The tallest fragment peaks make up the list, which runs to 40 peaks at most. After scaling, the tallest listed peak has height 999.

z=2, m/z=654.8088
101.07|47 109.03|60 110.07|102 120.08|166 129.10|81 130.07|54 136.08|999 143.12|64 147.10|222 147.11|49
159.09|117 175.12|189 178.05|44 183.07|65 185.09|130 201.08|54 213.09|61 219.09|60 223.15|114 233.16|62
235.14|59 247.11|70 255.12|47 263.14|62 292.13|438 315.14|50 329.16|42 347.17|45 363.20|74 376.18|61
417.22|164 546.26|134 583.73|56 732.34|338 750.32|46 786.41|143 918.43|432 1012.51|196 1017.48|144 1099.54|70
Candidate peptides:
- GAYVWWEGANR: 0.99
Modifications: none; Formula: C61H81N17O16; Monoisotopic mass: 1307.6047 Da; Error: -1.3 ppm; Explained intensity: 58%; Bond coverage: 6 of 10; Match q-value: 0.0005; Precursor neutral mass: 1307.603 Da; Order taken from the database: G1-Y3, G8-N10
Ions assigned: 101.07 a2, 136.08 Imm-Y, 159.09 Imm-W, 175.12 y1, 235.14 int. YV-CO, 263.14 int. YV, 292.13 b3, 417.22 y4, 546.26 y5, 732.34 y6, 918.43 y7, 1017.48 y8

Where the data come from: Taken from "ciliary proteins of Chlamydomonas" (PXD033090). Organism: Chlamydomonas reinhardtii. Recorded for this sample: strain: 21gr (CC-1690, mt+); genotype: wild type; material: cilia. The digestion used trypsin. Spectra were acquired by HCD fragmentation; the instrument was Q Exactive HF.